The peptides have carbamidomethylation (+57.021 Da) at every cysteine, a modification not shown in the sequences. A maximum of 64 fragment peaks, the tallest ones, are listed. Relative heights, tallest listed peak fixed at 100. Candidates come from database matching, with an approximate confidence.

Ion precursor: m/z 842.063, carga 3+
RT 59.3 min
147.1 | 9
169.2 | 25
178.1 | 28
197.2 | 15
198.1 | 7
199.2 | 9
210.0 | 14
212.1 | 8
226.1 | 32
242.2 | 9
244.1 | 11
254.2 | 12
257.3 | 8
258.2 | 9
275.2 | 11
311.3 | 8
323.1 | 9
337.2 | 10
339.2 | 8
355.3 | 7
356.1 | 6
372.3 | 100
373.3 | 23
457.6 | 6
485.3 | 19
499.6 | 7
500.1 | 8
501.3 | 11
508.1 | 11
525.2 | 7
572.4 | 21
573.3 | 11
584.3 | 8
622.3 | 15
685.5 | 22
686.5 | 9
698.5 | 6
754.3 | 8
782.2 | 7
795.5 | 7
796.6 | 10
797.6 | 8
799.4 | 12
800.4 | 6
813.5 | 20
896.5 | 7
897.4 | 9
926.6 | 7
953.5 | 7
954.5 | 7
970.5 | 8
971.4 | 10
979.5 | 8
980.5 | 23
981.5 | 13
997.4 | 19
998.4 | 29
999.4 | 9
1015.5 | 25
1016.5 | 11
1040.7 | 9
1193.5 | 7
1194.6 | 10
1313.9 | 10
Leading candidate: QGHSDNCDTPVGSENLQLSLPQK 99%
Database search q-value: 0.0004
Peak assignments:
y1 147.1
y2 275.2
y3 372.3
y4 485.3
y5 572.4
y6 685.5
y7 813.5
y8 926.6
y9 1040.7
y12 1313.9
b3 323.1
b5 525.2
b7 799.4
b9 1015.5
y2-H2O 257.3
y2-NH3 258.2
y3-NH3 355.3
y7-H2O 795.5
y7-NH3 796.6
b2-NH3 169.2
b6-NH3 622.3
b7-NH3 782.2
b8-H2O 896.5
b8-NH3 897.4
b9-H2O 997.4
b9-NH3 998.4
b11-H2O 1193.5
b9++ or b5-NH3 508.1
y3 13C 373.3
y6 13C 686.5
b7 13C 800.4
b9-NH3 13C 999.4
b9 13C 1016.5

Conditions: The digesting enzyme was trypsin. The peptide ions were fragmented by HCD. Fragment tolerance: 0.5 m/z.